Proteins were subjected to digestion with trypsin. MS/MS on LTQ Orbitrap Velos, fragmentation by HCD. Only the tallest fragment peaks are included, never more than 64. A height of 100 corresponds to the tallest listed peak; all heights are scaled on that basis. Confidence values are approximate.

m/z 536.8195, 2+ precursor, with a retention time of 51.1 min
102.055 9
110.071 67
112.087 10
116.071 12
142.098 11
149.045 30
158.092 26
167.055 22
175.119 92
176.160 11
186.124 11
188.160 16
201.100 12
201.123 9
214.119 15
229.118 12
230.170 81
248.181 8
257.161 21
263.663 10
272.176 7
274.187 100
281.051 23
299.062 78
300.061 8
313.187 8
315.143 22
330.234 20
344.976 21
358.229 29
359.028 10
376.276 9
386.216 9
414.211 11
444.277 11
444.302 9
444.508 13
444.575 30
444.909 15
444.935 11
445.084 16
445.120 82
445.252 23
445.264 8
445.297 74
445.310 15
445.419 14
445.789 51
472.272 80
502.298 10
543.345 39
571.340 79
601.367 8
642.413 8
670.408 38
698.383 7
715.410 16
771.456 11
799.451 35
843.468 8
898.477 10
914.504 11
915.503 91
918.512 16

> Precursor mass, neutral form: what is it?
Neutral mass = 2 × (m/z − 1.00728) = 1071.624 Da.

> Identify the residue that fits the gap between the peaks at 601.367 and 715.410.
The spacing of 114.043 matches asparagine (N), whose residue mass is 114.043.

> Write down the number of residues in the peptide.
7 amino acid residues.

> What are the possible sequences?
(+229.16)-QNVVEVR
Confidence: near certain

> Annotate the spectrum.
E immonium	102.055
R-NH3 immonium	112.087
y1-NH3	158.092
y1	175.119
whole tag	230.170
y2-NH3	257.161
y2	274.187
internal-NVV	313.187
a1	330.234
b1	358.229
a2	444.277
b2	472.272
y4	502.298
a3	543.345
b3	571.340
y5	601.367
a4	642.413
b4	670.408
y6-NH3	698.383
y6	715.410
a5	771.456
b5	799.451